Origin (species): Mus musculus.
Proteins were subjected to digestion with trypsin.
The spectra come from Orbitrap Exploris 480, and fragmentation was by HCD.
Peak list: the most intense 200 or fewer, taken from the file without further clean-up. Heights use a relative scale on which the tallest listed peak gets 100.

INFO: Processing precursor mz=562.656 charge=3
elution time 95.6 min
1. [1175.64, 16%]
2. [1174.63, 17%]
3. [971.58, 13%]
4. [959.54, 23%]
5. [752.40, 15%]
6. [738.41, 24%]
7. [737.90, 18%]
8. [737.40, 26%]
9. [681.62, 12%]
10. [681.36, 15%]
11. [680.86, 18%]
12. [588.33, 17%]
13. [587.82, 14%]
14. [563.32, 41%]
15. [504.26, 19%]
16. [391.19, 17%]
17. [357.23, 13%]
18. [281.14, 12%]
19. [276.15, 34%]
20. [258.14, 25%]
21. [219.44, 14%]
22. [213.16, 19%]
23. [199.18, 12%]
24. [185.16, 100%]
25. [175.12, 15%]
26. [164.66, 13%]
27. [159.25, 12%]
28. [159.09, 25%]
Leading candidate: VIIWNTKDVILDEK
Probability correct: 99%
PTMs: none
Source protein: Myoferlin (Myof, Q69ZN7)
Species: Mus musculus
Precursor neutral mass: 1684.946 Da
Stretches of unproven order: V1-I2, N5-T6, K7-I10, E13-K14
Peak identities:
- Imm-W, 159.09
- a2, 185.16
- b2, 213.16
- y2-H2O, 258.14
- y2, 276.15
- y3, 391.19
- y4, 504.26
- y10++, 587.82
- y10++ 13C, 588.33
- y11++, 680.86
- y11++ 13C, 681.36
- y12++, 737.40
- y12++ 13C, 737.90
- y12++ 13C2, 738.41
- y8, 959.54
- y10, 1174.63
- y10 13C, 1175.64